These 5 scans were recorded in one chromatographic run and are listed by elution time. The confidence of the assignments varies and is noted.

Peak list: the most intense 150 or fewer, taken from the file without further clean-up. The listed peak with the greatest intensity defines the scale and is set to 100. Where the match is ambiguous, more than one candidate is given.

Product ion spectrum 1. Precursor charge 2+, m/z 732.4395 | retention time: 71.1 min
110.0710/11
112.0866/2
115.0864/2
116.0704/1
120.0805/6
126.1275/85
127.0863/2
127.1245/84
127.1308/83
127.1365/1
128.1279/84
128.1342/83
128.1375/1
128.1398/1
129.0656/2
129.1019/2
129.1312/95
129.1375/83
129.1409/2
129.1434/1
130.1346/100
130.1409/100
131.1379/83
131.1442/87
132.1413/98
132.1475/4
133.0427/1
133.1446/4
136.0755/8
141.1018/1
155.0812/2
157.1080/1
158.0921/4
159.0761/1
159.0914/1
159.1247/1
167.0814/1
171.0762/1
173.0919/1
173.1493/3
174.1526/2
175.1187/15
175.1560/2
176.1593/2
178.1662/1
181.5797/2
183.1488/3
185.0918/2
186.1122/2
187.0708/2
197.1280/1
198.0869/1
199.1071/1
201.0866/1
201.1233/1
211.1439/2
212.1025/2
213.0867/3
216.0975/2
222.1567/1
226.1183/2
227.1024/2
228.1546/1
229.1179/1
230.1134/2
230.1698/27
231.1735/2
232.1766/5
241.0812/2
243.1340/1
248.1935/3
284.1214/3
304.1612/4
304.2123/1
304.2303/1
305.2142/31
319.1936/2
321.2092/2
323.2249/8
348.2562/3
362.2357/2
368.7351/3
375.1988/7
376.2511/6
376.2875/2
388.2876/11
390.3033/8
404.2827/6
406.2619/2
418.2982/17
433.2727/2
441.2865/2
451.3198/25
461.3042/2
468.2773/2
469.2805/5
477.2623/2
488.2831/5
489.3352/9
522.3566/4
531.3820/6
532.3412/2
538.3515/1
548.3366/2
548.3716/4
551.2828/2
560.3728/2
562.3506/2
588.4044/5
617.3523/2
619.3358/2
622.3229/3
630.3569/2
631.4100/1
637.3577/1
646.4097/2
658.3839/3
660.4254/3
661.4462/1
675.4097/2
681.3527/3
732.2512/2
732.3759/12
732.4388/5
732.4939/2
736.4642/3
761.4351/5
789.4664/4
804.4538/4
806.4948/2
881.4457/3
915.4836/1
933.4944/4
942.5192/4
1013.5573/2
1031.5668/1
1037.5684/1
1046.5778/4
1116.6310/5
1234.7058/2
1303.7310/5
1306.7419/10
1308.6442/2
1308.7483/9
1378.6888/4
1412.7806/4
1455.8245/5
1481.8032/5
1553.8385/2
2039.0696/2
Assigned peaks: y1 at 451.32 | y2 at 522.36 | y3 at 675.41 | y4 at 804.45 | y5 at 933.49 | y6 at 1046.58 | b1 at 418.30 | b2 at 531.38 | b3 at 660.43 | b4 at 789.47 | b5 at 942.52 | b6 at 1013.56 | y3-NH3 at 658.38 | y5-H2O at 915.48 | a1 at 390.30 | p 2+ at 732.44 | imm H at 110.07 | tag ion at 305.21 | tag reporter at 126.13 | tag reporter at 127.12 | tag reporter at 127.13 | tag reporter at 127.14 | tag reporter at 128.13 | tag reporter at 128.13 | tag reporter at 128.14 | tag reporter at 128.14 | tag reporter at 129.13 | tag reporter at 129.14 | tag reporter at 129.14 | tag reporter at 129.14 | tag reporter at 130.13 | tag reporter at 130.14 | tag reporter at 131.14 | tag reporter at 131.14 | tag reporter at 132.14 | tag reporter at 132.15 | tag reporter at 133.14
Likeliest peptide: (tmtpro)-LLEEH(ox)AK(tmtpro), good
Monoisotopic mass: 1462.8641 Da; Bond coverage: 6 of 6; Order not shown by the fragments: none

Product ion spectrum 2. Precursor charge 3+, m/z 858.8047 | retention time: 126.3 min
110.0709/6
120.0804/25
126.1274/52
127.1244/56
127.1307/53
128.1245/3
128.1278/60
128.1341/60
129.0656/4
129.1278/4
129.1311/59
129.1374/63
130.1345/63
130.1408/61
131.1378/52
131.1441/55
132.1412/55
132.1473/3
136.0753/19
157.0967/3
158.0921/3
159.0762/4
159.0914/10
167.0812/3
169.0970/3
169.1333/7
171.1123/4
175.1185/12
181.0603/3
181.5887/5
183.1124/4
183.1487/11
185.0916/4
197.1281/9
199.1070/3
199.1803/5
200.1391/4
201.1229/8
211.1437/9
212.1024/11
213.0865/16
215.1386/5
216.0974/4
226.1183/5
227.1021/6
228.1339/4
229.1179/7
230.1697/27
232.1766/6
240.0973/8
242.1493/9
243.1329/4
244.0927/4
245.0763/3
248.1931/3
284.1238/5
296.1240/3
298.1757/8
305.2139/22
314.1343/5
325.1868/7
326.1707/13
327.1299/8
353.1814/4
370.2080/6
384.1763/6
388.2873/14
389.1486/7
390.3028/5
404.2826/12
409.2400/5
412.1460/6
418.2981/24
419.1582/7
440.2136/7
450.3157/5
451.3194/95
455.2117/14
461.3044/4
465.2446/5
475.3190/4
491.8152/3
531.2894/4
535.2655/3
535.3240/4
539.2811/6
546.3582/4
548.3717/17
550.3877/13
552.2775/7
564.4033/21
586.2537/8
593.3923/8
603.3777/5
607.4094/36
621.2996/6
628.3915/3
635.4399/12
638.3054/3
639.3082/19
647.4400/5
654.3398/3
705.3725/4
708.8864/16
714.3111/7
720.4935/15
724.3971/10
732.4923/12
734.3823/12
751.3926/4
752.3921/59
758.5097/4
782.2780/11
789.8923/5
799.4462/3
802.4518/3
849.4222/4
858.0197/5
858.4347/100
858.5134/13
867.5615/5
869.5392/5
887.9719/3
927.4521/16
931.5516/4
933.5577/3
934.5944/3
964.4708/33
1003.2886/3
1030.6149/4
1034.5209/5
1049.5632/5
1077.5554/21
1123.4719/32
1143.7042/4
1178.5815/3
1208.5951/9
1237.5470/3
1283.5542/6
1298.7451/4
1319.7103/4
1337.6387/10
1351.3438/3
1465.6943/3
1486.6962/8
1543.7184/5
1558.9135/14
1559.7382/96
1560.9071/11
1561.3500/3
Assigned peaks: y1 at 451.32 | y2 at 550.39 | y3 at 607.41 | y4 at 720.49 | y5 at 867.56 | b1 at 465.24 | b2 at 552.28 | b3 at 639.31 | b4 at 752.39 | b6 at 964.47 | b7 at 1077.56 | b8 at 1208.60 | b9 at 1337.64 | b10 at 1465.69 | b3-H2O at 621.30 | b4-H2O at 734.38 | a4 at 724.40 | a7 at 1049.56 | internal SIP at 298.18 | internal IPD at 326.17 | internal QLQ at 370.21 | internal MEQ at 389.15 | internal PDIME at 586.25 | internal PDIMEQ at 714.31 | imm F at 120.08 | tag ion at 305.21 | tag reporter at 126.13 | tag reporter at 127.12 | tag reporter at 127.13 | tag reporter at 128.12 | tag reporter at 128.13 | tag reporter at 128.13 | tag reporter at 129.13 | tag reporter at 129.13 | tag reporter at 129.14 | tag reporter at 130.13 | tag reporter at 130.14 | tag reporter at 131.14 | tag reporter at 131.14 | tag reporter at 132.14 | tag reporter at 132.15
Likeliest peptide: (tmtpro)-C(cam)SSIPDIMEQLQFIGVK(tmtpro) via the M+1 peak, firm
Monoisotopic mass: 2572.3890 Da; Bond coverage: 14 of 16; Order not shown by the fragments: P5-D6, L11-Q12

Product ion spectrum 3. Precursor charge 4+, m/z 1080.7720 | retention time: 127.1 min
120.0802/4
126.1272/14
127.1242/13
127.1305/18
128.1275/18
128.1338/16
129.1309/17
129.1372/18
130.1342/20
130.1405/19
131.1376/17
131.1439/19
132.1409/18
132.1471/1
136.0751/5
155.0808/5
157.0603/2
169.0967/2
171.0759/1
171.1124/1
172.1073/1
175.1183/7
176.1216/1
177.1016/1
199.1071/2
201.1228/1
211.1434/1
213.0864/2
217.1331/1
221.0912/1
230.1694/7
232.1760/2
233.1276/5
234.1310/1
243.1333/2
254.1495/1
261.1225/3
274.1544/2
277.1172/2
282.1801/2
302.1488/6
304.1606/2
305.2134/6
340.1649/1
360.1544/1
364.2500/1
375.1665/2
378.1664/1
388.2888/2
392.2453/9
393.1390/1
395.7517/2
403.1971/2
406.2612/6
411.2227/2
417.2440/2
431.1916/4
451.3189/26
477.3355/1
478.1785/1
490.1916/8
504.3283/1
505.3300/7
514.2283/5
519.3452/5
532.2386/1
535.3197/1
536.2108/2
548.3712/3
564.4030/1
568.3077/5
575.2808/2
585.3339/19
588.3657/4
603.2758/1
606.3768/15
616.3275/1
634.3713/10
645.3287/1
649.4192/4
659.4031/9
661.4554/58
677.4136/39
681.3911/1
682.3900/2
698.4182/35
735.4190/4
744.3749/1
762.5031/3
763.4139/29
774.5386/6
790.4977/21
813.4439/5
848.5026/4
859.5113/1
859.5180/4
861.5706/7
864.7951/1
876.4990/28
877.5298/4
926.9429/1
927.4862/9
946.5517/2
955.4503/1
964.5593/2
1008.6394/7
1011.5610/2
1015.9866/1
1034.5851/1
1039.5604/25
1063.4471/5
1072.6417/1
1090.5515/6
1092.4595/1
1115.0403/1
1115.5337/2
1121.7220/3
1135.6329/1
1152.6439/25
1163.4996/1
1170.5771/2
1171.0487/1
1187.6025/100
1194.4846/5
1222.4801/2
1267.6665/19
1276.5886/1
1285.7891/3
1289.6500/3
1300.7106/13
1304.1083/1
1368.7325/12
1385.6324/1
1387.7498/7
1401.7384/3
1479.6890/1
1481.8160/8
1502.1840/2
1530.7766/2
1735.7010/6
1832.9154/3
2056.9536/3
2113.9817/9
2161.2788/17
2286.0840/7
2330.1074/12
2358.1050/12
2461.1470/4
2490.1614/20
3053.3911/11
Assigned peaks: none made
Likeliest peptide: none found

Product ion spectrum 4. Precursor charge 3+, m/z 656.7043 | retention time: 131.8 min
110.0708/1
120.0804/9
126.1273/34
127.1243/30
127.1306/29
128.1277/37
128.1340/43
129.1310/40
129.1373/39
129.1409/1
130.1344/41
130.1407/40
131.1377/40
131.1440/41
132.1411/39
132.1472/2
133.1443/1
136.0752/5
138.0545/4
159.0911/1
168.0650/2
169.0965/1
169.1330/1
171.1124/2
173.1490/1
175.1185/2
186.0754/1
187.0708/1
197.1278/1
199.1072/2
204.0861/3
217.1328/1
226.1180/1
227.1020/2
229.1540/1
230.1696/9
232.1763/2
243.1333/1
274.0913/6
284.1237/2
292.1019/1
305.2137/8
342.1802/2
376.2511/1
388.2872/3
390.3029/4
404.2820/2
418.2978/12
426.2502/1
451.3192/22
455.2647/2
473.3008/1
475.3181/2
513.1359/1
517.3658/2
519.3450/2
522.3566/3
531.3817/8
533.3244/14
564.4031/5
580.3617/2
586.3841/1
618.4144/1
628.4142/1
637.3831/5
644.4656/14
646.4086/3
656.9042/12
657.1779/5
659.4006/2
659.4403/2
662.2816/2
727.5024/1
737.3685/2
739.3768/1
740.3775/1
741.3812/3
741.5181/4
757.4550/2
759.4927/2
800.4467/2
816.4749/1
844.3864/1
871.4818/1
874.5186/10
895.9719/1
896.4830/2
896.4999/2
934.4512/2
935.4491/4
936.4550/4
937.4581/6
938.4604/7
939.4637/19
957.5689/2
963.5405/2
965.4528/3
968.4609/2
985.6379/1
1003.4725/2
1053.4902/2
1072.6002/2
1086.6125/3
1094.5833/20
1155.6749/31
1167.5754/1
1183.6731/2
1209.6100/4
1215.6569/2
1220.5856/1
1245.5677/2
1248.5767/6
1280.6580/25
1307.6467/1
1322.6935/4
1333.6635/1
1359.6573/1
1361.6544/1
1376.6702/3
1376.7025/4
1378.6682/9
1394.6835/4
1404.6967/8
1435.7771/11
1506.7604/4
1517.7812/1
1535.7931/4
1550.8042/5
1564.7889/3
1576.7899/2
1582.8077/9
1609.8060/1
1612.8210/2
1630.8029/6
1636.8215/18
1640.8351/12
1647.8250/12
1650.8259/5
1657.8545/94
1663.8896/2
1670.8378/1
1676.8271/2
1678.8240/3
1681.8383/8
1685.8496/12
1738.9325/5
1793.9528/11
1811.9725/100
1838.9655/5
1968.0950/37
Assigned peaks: y1 at 451.32 | y2 at 564.40 | y4 at 816.47 | y5 at 963.54 | y6 at 1094.58 | y7 at 1209.61 | y8 at 1322.69 | y9 at 1435.78 | y10 at 1550.80 | b1 at 418.30 | b2 at 533.32 | b3 at 646.41 | b4 at 759.49 | b5 at 874.52 | b9 at 1404.70 | b10 at 1517.78 | a1 at 390.30 | a3 at 618.41 | a9 at 1376.70 | p at 1968.10 | imm F at 120.08 | tag ion at 305.21 | tag reporter at 126.13 | tag reporter at 127.12 | tag reporter at 127.13 | tag reporter at 128.13 | tag reporter at 128.13 | tag reporter at 129.13 | tag reporter at 129.14 | tag reporter at 129.14 | tag reporter at 130.13 | tag reporter at 130.14 | tag reporter at 131.14 | tag reporter at 131.14 | tag reporter at 132.14 | tag reporter at 132.15 | tag reporter at 133.14
Likeliest peptide: (tmtpro)-LDILDMFTEIK(tmtpro) + a sodium ion in place of a proton (+21.982 Da) (site open), good

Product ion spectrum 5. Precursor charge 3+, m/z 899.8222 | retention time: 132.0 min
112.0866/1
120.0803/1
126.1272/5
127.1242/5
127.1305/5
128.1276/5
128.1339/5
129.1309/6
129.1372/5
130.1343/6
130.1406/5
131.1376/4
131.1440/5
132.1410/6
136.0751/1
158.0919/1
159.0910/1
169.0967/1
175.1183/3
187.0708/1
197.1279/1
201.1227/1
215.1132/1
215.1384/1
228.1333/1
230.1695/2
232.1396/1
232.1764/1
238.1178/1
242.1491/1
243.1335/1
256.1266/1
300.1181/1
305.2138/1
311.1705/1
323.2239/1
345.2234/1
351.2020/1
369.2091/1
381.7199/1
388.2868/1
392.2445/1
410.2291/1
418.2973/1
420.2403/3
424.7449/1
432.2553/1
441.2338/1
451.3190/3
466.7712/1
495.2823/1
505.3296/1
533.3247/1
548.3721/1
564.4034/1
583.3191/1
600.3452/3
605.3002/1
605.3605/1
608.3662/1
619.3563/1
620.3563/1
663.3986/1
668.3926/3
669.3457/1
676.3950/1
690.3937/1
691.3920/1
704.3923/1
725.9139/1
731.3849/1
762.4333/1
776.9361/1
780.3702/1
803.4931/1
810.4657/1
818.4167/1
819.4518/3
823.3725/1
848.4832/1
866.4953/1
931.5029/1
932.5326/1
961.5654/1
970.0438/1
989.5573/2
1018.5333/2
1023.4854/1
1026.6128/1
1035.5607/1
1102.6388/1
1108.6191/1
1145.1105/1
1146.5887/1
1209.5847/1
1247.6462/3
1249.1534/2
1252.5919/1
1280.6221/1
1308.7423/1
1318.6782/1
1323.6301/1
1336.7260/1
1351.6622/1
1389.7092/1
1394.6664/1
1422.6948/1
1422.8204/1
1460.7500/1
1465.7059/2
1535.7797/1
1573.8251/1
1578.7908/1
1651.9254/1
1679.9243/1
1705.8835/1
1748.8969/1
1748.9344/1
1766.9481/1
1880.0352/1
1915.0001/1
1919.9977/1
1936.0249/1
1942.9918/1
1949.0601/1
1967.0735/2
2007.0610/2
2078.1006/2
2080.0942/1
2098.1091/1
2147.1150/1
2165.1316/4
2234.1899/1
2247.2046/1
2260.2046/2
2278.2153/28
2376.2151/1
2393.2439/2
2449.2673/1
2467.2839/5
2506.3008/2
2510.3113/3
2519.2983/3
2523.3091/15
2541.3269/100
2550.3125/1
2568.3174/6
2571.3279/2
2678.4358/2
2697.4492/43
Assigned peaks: none made
Likeliest peptide: none found

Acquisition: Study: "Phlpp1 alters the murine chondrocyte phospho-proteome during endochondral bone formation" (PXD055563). Organism of origin: Mus musculus. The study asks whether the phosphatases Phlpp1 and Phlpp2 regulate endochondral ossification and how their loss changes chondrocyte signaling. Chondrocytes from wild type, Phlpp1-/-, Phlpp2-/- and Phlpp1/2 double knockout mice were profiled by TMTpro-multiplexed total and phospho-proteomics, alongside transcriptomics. Sample details: material: chondrocytes; extract: total protein (unenriched); fraction: 04. Protease: trypsin. Mass spectrometer used: Orbitrap Fusion Lumos.